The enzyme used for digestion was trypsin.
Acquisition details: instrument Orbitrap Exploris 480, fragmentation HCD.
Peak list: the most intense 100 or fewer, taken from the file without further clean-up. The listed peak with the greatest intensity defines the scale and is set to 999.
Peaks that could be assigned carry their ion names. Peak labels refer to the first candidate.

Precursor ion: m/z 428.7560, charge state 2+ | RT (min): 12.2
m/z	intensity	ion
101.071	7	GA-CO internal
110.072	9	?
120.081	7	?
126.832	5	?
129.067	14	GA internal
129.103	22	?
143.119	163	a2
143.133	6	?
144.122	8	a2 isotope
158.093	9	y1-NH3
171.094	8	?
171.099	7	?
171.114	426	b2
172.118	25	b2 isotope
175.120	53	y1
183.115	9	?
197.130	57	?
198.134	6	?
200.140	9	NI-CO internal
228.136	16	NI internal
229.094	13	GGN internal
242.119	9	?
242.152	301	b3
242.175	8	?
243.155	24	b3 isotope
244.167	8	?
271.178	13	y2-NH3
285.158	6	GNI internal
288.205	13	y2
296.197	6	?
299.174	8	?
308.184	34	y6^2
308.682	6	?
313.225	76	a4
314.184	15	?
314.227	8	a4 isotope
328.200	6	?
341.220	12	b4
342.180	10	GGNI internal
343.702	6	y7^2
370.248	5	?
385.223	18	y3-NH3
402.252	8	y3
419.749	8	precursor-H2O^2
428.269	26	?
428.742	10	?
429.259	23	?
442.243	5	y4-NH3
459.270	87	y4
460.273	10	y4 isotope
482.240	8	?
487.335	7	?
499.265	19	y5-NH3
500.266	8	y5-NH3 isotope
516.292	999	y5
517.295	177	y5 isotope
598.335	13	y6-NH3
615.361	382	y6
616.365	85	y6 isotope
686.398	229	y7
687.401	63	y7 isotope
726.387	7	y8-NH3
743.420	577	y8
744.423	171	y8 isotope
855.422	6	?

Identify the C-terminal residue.
Arginine (R).

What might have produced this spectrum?
LGAVGGNIR
ID confidence: firm, 99%

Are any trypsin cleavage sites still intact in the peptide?
No missed sites.